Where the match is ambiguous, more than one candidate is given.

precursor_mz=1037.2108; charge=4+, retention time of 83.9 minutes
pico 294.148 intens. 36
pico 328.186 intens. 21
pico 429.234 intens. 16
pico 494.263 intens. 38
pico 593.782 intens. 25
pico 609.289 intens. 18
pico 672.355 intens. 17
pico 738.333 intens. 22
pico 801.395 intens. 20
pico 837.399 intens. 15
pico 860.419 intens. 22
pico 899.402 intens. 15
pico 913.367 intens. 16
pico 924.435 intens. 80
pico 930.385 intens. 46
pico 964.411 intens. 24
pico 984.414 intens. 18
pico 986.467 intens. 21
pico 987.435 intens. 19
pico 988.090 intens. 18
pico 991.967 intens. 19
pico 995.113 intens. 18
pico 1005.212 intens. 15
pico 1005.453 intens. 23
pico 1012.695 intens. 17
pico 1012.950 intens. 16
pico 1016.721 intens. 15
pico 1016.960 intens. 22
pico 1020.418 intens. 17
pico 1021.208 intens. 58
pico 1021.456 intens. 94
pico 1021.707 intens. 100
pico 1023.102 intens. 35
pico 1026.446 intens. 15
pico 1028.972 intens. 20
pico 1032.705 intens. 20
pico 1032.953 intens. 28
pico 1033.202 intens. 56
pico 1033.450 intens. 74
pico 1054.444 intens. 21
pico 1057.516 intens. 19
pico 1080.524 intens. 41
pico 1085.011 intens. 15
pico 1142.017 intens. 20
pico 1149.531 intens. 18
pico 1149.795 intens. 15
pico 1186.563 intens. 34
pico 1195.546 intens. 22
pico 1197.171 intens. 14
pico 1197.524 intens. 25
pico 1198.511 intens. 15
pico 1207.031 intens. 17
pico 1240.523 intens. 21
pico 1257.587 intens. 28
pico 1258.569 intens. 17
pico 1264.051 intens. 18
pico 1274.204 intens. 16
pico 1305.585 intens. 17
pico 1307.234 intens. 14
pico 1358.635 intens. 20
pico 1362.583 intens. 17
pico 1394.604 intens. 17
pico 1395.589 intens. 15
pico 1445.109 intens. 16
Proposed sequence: VEVTKDEGQAEATNM[Oxidation]DEDADGKKEQTDDGVSVEDTVM[Oxidation]K (prob. 0.99)
PTMs: oxidation on M15 and oxidation on M37
Theoretical neutral mass: 4144.8060 Da
Precursor mass error: +2.0 ppm
Bonds covered: 20 of 37
Order taken from the database: V1-V3, G8-Q9, N14-M15, D16-E17, D18-D27, G29-V30, T35-V36, M37-K38
Interpreted peaks: {"294.148": "y2", "328.186": "b3", "429.234": "b4", "494.263": "y4", "593.782": "b11++", "609.289": "y5", "672.355": "b6", "738.333": "y6", "801.395": "b7", "837.399": "y7", "924.435": "y8", "984.414": "b27+++", "986.467": "b9", "987.435": "y27+++", "1021.208": "parent-CH4SO++++", "1021.456": "parent-CH4SO++++ M+1", "1021.707": "parent-CH4SO++++ M+2", "1032.705": "parent-H2O++++", "1032.953": "parent-NH3++++", "1033.202": "parent-NH3++++ M+1", "1033.450": "parent-NH3++++ M+2", "1057.516": "b10", "1080.524": "y10", "1142.017": "y21++", "1186.563": "b11", "1195.546": "y11", "1197.171": "y33+++", "1197.524": "y22-H2O++", "1257.587": "b12", "1264.051": "y23++", "1358.635": "b13", "1362.583": "y25-CH4SO++", "1394.604": "y25++", "1445.109": "y26++"}

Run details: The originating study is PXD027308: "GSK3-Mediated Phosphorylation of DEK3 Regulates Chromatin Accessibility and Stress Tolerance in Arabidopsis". Sample: Arabidopsis thaliana. Sample conditions: material: seedling nuclei; time: 10 days old; genotype: DEK3 T313D-GFP (phospho-mimic); treatment: GFP immunoprecipitation; extract: anti-GFP pull-down of cross-linked nuclear extract. Protein cleavage by trypsin. The mass spectrometer used was Q Exactive, with HCD as the fragmentation method.